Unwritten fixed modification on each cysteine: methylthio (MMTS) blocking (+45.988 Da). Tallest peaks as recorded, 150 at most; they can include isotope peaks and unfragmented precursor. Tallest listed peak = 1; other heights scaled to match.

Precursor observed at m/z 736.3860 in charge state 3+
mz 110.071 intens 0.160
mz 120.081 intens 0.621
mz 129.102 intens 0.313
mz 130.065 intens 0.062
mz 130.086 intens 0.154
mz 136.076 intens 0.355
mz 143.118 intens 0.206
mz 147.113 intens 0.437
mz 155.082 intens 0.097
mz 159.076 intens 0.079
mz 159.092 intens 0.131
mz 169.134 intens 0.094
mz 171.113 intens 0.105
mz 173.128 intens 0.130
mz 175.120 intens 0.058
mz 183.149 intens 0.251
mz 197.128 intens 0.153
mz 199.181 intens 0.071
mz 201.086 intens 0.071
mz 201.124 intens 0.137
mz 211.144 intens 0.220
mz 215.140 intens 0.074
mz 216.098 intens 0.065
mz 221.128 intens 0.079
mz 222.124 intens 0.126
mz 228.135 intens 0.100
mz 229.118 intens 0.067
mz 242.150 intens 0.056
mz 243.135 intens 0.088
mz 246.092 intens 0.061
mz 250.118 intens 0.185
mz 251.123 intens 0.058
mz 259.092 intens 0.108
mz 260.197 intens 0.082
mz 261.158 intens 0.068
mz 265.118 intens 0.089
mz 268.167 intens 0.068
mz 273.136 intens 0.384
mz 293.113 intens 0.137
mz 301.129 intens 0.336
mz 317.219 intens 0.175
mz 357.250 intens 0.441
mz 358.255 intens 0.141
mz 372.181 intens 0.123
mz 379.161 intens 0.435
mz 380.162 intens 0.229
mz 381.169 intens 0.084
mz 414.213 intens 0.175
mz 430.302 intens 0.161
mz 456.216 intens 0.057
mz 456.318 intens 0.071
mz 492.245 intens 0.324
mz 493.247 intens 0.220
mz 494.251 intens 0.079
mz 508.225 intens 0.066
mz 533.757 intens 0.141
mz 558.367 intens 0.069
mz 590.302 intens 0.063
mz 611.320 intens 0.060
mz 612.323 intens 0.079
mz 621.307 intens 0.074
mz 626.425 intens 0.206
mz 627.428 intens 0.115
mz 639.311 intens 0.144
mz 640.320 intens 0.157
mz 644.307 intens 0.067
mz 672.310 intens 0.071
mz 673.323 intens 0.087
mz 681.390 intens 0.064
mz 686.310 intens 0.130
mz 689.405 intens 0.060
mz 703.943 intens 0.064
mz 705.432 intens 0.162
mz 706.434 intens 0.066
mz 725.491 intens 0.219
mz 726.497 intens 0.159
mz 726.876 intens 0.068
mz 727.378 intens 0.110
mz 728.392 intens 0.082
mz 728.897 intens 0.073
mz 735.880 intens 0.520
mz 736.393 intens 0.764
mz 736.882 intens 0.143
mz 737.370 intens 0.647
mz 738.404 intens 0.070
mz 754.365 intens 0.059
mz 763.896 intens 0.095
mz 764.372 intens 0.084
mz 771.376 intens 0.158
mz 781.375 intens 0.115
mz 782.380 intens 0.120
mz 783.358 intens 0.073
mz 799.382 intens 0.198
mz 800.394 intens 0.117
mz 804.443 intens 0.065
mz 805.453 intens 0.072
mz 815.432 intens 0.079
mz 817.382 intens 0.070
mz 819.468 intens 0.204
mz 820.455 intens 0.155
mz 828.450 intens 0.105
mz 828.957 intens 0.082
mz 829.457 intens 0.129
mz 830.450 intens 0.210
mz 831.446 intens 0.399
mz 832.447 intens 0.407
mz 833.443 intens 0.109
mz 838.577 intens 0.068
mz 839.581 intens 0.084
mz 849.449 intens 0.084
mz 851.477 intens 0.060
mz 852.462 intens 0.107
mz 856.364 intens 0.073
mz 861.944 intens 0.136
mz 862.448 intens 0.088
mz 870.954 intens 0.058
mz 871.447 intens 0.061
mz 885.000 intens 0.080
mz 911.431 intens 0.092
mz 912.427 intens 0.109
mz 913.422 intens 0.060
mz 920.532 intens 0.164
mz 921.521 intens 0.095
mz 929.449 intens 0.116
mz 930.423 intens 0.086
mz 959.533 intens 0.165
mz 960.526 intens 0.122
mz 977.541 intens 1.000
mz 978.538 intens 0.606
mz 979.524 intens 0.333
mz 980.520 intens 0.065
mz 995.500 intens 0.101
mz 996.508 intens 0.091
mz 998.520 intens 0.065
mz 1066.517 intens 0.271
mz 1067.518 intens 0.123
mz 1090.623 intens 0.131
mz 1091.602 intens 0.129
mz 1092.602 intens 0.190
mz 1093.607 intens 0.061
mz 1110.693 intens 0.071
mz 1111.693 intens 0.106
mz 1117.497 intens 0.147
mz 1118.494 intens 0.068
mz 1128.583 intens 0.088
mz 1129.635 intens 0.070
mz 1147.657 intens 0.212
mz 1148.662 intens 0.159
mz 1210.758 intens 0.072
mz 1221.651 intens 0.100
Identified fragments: y1 at 147.113, y2 at 260.197, y3 at 317.219, y4 at 430.302, y5 at 558.367, y6 at 705.432, y7 at 819.468, y8 at 920.532, y9 at 977.541, y10 at 1090.623, y11 at 1147.657, b2 at 301.129, b3 at 414.213, b5 at 672.310, b6 at 771.376, b8 at 929.449, b10 at 1117.497, y1-H2O at 129.102, y1-NH3 at 130.086, y9-H2O at 959.533, y11-H2O at 1129.635, b8-H2O at 911.431, b8-NH3 at 912.427, a2 at 273.136, a5 at 644.307, int. GIG at 228.135, int. GMG at 246.092, imm. F at 120.081, imm. W at 159.092, y6 13C at 706.434, b8-NH3 13C at 913.422, y9 13C at 978.538, b10 13C at 1118.494, y11 13C at 1148.662
Rank 1: NWIEEVTGMGIGTNFQLGLK, probability 0.90
Modifications: none | Theoretical neutral mass: 2206.1092 Da | Precursor neutral mass: 2206.136 Da | Residues the ladder does not order: N1-W2, T7-G8

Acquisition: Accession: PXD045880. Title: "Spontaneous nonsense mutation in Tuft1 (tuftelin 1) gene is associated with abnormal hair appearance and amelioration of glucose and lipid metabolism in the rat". Taxonomy: Rattus norvegicus. The sample: strain: BXH6 recombinant inbred; material: liver; genotype: wild type. Cleaved with trypsin. Mass spectrometer: Orbitrap Exploris 480. Fragmentation method: HCD.